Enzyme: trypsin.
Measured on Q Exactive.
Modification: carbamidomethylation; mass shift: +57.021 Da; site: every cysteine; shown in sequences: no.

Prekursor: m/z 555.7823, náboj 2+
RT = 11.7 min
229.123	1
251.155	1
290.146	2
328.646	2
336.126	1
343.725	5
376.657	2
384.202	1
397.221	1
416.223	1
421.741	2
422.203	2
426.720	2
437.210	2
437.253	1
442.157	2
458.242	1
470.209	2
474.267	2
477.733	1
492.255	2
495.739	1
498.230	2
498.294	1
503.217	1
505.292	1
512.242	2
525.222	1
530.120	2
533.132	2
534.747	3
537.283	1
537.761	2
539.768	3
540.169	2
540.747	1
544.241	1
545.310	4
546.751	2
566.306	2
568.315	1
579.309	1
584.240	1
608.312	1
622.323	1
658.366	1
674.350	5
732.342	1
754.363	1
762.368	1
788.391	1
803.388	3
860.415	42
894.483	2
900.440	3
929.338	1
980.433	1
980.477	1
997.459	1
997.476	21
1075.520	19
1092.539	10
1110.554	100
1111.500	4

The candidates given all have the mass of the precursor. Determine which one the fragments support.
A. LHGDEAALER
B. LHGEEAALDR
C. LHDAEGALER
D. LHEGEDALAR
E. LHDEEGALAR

Option B. Ion types: b and y; matched: 4 for A, 9 for B, 6 for C, 7 for D and 4 for E.

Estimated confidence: 99%
Assignments: 290.146 -> y2 | 474.267 -> y4 | 545.310 -> y5 | 674.350 -> y6 | 803.388 -> y7 | 860.415 -> y8 | 997.476 -> y9 | 251.155 -> b2 | 437.210 -> b4 | 422.203 -> y8-NH3 2+ | 980.433 -> y9-NH3 | 1110.554 -> parent